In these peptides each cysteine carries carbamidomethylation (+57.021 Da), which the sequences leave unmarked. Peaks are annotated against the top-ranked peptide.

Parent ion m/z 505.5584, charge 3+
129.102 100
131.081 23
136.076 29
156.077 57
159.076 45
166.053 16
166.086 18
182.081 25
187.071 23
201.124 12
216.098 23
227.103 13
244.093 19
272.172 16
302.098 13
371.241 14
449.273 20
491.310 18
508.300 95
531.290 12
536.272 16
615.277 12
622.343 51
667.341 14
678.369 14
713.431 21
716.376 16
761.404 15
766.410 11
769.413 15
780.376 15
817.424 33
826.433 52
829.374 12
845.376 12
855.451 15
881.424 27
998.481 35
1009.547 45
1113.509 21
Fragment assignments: 131.081 -> a2; 156.077 -> y1; 159.076 -> b2; 216.098 -> b3; 244.093 -> GGE internal; 302.098 -> GED internal; 508.300 -> y4; 622.343 -> y5; 769.413 -> y6; 826.433 -> y7; 998.481 -> y9; 1113.509 -> y10
Peptide matches:
- TGGGEDGDGFNPRVH (prob. 0.99)
Modifications: none | Formula: C62H91N21O24 | Calculated mass: 1513.6546 Da | Mass error: -0.8 ppm | Share of listed intensity explained: 43% | Bonds covered: 9 of 14 | Protein match: RRM domain-containing protein (tiar-2, Q9U2F5) | Observed mass: 1513.653 Da

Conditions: Organism: Caenorhabditis elegans. Digested with chymotrypsin.